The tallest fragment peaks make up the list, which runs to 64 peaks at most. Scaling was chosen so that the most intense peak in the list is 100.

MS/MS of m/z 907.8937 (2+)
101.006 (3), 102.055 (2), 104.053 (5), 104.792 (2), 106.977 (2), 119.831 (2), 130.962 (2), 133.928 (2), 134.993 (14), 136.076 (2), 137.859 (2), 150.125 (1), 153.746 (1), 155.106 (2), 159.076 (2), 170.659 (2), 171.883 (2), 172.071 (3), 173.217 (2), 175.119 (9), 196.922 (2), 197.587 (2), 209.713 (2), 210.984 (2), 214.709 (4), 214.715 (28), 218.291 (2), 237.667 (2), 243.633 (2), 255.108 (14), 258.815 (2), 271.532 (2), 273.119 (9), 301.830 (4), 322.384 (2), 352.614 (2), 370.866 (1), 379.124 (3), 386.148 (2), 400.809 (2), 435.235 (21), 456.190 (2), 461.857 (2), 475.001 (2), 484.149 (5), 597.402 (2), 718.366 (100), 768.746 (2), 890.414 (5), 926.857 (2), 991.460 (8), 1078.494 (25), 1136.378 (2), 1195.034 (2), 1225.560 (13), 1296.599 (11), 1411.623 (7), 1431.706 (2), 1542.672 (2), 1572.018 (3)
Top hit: NGTMDAFSTGDPWPYR (0.99)
Modified residues: none | Monoisotopic mass: 1813.7730 Da | Intensity explained: 66% | Bonds covered: 11 of 15 | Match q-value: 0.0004 | Protein: Bicarbonate-binding protein CmpA (cmpA, Q55460) | Position in protein: 233-248 | Protein's organism: Synechocystis sp.
Annotation:
101.006 3 none
102.055 2 none
104.053 5 imm(M)
104.792 2 none
106.977 2 none
119.831 2 none
130.962 2 none
133.928 2 none
134.993 14 none
136.076 2 imm(Y)
137.859 2 none
150.125 1 none
153.746 1 none
155.106 2 none
159.076 2 int(GT)
170.659 2 none
171.883 2 none
172.071 3 b2
173.217 2 none
175.119 9 y1
196.922 2 none
197.587 2 none
209.713 2 none
210.984 2 none
214.709 4 none
214.715 28 none
218.291 2 none
237.667 2 none
243.633 2 none
255.108 14 b3-H2O
258.815 2 none
271.532 2 none
273.119 9 b3
301.830 4 none
322.384 2 none
352.614 2 none
370.866 1 none
379.124 3 none
386.148 2 b4-H2O
400.809 2 none
435.235 21 y3
456.190 2 int(GDPW)
461.857 2 none
475.001 2 none
484.149 5 none
597.402 2 none
718.366 100 y5
768.746 2 none
890.414 5 y7
926.857 2 none
991.460 8 y8
1078.494 25 y9
1136.378 2 none
1195.034 2 none
1225.560 13 y10
1296.599 11 y11
1411.623 7 y12
1431.706 2 none
1542.672 2 y13
1572.018 3 none

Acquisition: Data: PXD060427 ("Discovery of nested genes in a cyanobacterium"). This sample is of Synechocystis sp. PCC 6803 origin. The study combined ribosome profiling and deep proteomics to identify nested genes in the cyanobacterium Synechocystis sp. PCC 6803. FLAG-tagged proteins, including nested-gene products and their host-gene products, with sfGFP-FLAG as control, were expressed from a rhamnose-inducible plasmid and subjected to anti-FLAG co-immunoprecipitation in triplicate. Sample details: strain: PCC 6803 wild type; material: cells; genotype: wild type carrying rhamnose-inducible FLAG-tagged protein plasmid; medium: CD medium, high-density cultivation; time: 24 h after rhamnose induction; extract: anti-FLAG co-immunoprecipitation eluate. Peptides were produced with trypsin as the protease. Instrument for these spectra: Q Exactive HF. The peak lists were processed by MaxQuant, which moves fragments of known charge to their 1+ m/z.